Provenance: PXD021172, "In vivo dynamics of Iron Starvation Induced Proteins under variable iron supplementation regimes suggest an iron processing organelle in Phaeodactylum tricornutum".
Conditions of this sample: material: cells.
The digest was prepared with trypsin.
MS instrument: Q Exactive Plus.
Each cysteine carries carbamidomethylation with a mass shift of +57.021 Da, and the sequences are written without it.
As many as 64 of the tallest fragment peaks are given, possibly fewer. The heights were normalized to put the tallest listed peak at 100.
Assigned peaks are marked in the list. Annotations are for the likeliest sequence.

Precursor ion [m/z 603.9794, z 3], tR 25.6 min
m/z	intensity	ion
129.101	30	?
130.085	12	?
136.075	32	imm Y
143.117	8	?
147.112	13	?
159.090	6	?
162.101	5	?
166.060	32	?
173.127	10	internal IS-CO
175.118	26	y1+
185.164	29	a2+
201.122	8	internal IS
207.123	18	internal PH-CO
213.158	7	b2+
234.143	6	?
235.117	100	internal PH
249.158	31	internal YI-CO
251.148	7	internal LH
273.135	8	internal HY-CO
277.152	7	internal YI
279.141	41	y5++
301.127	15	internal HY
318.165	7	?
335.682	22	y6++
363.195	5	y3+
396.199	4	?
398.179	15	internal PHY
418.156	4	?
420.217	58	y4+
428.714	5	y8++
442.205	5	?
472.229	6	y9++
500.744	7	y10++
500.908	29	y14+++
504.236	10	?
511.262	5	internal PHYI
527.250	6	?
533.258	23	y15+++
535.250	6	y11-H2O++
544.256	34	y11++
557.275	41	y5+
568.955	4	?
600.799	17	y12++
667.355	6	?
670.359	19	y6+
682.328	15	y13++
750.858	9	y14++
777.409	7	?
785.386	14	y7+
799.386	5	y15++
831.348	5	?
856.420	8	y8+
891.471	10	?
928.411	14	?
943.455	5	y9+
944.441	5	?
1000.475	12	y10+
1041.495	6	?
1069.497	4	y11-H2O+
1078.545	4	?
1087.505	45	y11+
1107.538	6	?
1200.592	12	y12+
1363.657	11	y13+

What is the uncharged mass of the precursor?
Multiplying (m/z − 1.00728) by 3 gives a neutral mass of 1808.916 Da.

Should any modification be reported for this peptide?
No, there is none to report.

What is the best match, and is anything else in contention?
#1 LVPHYISGSADLHGSTR (0.99)